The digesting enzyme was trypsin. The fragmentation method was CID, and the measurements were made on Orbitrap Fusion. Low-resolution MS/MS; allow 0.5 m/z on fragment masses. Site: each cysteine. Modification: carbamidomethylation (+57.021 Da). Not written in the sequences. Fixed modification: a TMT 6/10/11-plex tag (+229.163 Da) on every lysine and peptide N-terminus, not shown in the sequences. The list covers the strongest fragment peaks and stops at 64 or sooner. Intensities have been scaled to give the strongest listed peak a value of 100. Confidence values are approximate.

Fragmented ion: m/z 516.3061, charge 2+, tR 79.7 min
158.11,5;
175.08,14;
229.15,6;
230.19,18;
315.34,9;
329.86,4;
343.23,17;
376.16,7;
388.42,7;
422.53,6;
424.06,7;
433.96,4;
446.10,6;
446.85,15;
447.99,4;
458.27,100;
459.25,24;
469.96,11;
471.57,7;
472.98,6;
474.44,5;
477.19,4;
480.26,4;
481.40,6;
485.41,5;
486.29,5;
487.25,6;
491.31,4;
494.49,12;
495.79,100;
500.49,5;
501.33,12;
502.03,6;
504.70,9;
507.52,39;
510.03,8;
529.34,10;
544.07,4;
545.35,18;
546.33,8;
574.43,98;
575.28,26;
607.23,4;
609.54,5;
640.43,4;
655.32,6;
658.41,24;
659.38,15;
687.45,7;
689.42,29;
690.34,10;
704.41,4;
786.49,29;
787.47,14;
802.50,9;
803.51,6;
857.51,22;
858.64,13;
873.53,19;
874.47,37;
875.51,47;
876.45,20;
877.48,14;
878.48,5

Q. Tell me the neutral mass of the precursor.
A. Neutral mass = 2 × (m/z − 1.00728) = 1030.598 Da.

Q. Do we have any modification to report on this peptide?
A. No modifications to list.

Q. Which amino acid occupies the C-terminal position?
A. R, arginine.

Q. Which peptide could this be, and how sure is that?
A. IDSLQAR [firm]

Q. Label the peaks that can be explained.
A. y1-NH3 at 158.11 | y1 at 175.08 | y2-NH3 at 229.15 | a1 at 315.34 | b1 at 343.23 | b2 at 458.27 | b2 isotope at 459.25 | y4 at 487.25 | prec-H2O^2 at 507.52 | b3 at 545.35 | b3 isotope at 546.33 | y5 at 574.43 | y5 isotope at 575.28 | b4-H2O at 640.43 | b4 at 658.41 | y6 at 689.42 | y6 isotope at 690.34 | b5 at 786.49 | b5 isotope at 787.47 | b6 at 857.51 | b6 isotope at 858.64

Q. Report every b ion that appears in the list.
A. b1, b2, b3, b4, b5 and b6.

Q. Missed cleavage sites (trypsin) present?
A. No missed cleavages.